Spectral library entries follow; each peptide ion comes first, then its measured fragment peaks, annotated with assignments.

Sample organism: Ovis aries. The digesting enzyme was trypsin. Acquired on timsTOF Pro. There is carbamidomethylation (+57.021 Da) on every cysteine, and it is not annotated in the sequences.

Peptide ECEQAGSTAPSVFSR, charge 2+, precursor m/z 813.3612
272.070|6 = b2-H2O
290.081|9 = b2
401.111|13 = b3-H2O
409.220|23 = y3
418.139|15 = internal CEQ
419.125|10 = b3
420.136|4
426.165|5
436.149|5
501.173|4
508.292|7 = y4
511.160|6
512.172|4
529.169|36 = b4-H2O
547.184|15 = b4
582.197|5
595.313|9 = y12-H2O^2
595.317|9 = y5
600.206|33 = b5-H2O
602.201|3
618.218|28 = b5
657.231|13 = b6-H2O
675.242|5 = b6
692.371|100 = y6
744.270|4 = b7-H2O
762.271|4 = b7
763.410|35 = y7
795.852|4
805.361|4
863.318|4 = b8
864.460|23 = y8
898.334|4
916.352|6 = b9-H2O
916.358|6
934.370|4 = b9
951.489|13 = y9
1008.509|60 = y10
1079.545|34 = y11
1207.610|9 = y12
1337.665|3
How sure: near certain, 99%

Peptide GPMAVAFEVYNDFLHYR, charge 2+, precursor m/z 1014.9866
219.106|20
258.119|21
280.168|24
286.123|48 = b3
329.778|28
331.163|17
357.158|100 = b4
409.768|17
411.207|35
428.199|37
428.232|39 = a5
452.270|19
456.234|44 = b5
457.229|29 = y3-H2O
459.200|19
475.238|62 = y3
476.254|25
482.244|19
499.272|29 = a6
527.267|57 = b6
528.302|17
575.267|18
588.326|21 = y4
704.310|22
731.793|21
732.314|22
735.392|23 = y5
787.391|19 = y12^2
787.875|44
835.530|23
836.908|39 = y13^2
873.456|18
902.447|18 = b9
957.945|26
964.456|17 = y7
1127.531|35 = y8
1129.513|19
1355.648|40 = y10
1556.837|27
1573.744|60 = y12
How sure: near certain, 99%

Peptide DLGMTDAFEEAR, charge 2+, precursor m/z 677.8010
180.109|25
286.142|21 = b3
313.691|28
331.112|25
417.581|6
442.150|18
466.194|6
469.708|35 = y8^2
482.205|10
493.827|33
505.248|8
513.700|30
518.232|15 = b5
538.234|6
546.220|6
554.738|25 = y10-H2O^2
555.209|28
555.752|6
570.930|59
603.275|6
615.295|32
625.784|25
637.337|15
651.316|59 = y5
652.305|15
653.537|21
660.797|6
717.275|21
720.316|27
722.357|54 = y6
723.347|32
750.348|36
838.368|14
840.377|16
938.413|100 = y8
939.433|47
941.430|14
1092.456|26
1126.479|78 = y10
1183.611|16
How sure: near certain, 99%

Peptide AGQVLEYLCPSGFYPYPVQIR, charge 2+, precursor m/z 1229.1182
237.950|8
288.204|9 = y2
342.203|13 = internal VLE
356.194|8 = b4
416.259|15 = y3
417.268|10
469.277|15 = b5
470.279|20
581.292|17 = b6-NH3
598.323|56 = b6
612.384|92 = y5
761.389|28 = b7
767.067|11
847.455|8
872.503|38 = y7
873.503|60
874.461|45 = b8
874.487|54
876.488|11
892.501|16
894.494|8
987.991|12
995.487|8
1008.732|11
1034.498|100 = b9
1035.581|25 = y8
1036.555|10
1037.567|16
1053.028|13
1199.979|12
1220.133|10 = p-H2O^2
1221.099|21
1231.104|46
1232.085|10
1240.682|13
1422.682|21 = b13
1423.744|63 = y12
1426.766|23
1583.780|26 = y13
1585.735|12 = b14
How sure: near certain, 99%

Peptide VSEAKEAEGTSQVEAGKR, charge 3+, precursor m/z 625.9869
298.141|16 = b3-H2O
299.137|10
330.190|16 = y6^2
330.696|22
371.185|15
385.713|14 = y7-NH3^2
386.213|18
402.182|16
431.275|44 = y4
450.703|11
451.241|10
452.752|12
458.225|12 = internal EAKE
490.213|10
513.742|17
516.769|11 = y10^2
527.251|14
536.255|15 = b11-H2O^2
545.262|15 = b11^2
547.267|10
547.611|13
560.316|100 = y5
592.960|15 = y17^3
604.286|12
616.811|16 = y12^2
619.982|16 = p-H2O^3
620.657|15
659.383|81 = y6
672.841|25
681.355|16
715.367|12 = b7
745.359|16
780.928|12
787.440|17 = y7
839.388|10
874.474|26 = y8
885.426|16
888.925|18 = y17^2
1014.534|11 = y10-H2O
1032.545|23 = y10
How sure: near certain, 99%

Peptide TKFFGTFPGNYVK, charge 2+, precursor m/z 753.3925
230.157|32
342.182|21
359.205|32 = b3-H2O
377.223|65 = b3
409.246|29 = y3
425.220|13
451.233|17
459.710|16
496.298|21
508.260|18
524.293|35 = b4
531.274|31
580.322|14
581.309|23 = b5
582.273|13
608.444|15
660.347|13 = y6-NH3
677.360|100 = y6
682.352|15 = b6
703.378|15
744.389|30 = p-H2O^2
744.882|36 = p-NH3^2
786.391|14
824.401|15
824.447|14
825.435|30
891.450|30
925.476|17 = y8
957.487|18
958.512|13
982.502|35 = y9
983.514|41 = b9
1129.574|58 = y10
1130.572|76 = y10 iso1
1182.642|13
1260.596|15 = b11
1261.615|16
1276.638|89 = y11
1278.650|31
1279.637|21
How sure: near certain, 99%